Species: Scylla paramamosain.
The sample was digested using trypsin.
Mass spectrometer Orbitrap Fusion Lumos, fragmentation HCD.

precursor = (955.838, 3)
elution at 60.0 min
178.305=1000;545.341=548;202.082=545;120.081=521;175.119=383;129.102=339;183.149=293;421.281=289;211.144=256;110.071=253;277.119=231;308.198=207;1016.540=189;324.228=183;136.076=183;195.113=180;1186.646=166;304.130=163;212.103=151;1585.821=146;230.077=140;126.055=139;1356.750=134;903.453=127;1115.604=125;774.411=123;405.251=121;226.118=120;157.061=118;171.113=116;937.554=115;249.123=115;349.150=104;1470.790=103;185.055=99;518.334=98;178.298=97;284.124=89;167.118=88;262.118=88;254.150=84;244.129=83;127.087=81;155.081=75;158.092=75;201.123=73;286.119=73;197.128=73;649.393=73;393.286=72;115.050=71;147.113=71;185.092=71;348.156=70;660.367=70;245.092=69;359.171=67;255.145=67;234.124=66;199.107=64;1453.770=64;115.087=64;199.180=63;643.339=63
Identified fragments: y4 at 545.34, b2 at 202.08, imm F at 120.08, y1 at 175.12, int. PPIL at 421.28, int. PPI at 308.20, y8 at 1016.54, int. PIL at 324.23, y10 at 1186.65, y14 at 1585.82, y12 at 1356.75, y7 at 903.45, y9 at 1115.60, y6 at 774.41, int. PPPI at 405.25, b3 at 349.15, y13 at 1470.79, b2-NH3 at 185.06, int. PPPIL at 518.33, y1-NH3 at 158.09, int. PPILID at 649.39, int. FEA at 348.16, y5 at 660.37, y13-NH3 at 1453.77, y5-NH3 at 643.34
Suggested sequence: SNFEATPPPILIDNGLAVLENDKIER - high, 99%
PTMs: none
Monoisotopic mass: 2864.4920 Da
Neutral mass: 2864.492 Da